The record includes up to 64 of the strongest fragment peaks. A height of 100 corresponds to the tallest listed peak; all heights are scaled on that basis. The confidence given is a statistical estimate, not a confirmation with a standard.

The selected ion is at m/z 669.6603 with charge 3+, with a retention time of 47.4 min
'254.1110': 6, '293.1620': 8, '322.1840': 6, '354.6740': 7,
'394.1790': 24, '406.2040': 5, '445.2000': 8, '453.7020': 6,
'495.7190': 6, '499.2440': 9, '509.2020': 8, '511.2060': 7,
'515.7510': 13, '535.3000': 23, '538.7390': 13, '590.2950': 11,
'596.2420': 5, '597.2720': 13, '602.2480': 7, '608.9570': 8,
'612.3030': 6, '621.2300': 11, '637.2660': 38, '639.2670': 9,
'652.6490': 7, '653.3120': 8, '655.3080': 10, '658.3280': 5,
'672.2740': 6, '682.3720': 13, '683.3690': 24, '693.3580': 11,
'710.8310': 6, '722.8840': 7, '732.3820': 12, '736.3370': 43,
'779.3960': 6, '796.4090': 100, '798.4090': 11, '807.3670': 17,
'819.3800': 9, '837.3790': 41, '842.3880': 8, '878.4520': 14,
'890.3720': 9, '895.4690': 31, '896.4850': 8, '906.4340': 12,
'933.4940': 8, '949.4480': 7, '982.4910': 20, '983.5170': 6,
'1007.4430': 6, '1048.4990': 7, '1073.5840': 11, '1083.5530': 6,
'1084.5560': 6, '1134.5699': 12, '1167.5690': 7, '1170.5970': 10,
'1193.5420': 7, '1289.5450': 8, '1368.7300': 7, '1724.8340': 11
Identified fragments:
  322.1840 y2 +FR
  535.3000 y4 +NV
  682.3720 y5 +F
  796.4090 y6 +N
  895.4690 y7 +V
  982.4910 y8 +S
  1083.5530 y9 +T
  1170.5970 y10 +S
  394.1790 b3 +FM[+15.9949]V
  509.2020 b4 +D
  637.2660 b5 +Q
  736.3370 b6 +V
  837.3790 b7 +T
  779.3960 y6-NH3
  878.4520 y7-NH3
  798.4090 y14-H2O 2+
  819.3800 b7-H2O
  1007.4430 b9-H2O
  1048.4990 b10-CH4SO
  1193.5420 b11-H2O
  1084.5560 y9 iso1
Interpretation: FM[+15.9949]VDQVTSTSVNFNVFR (confident)
Modifications: oxidation on M2
Error: +1.1 ppm
Explained intensity: 53%
Cleavages seen: 12 of 16
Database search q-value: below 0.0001
Source protein: RagB/SusD domain protein (Fjoh_0404, A5FMX2)
Residues: 47-63
Neutral mass: 2005.959 Da
Residues the ladder does not order: F1-V3, N14-V15, F16-R17

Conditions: The biological material was derived from Flavobacterium johnsoniae. The proteins underwent trypsin digestion. The mass spectrometer was timsTOF Pro.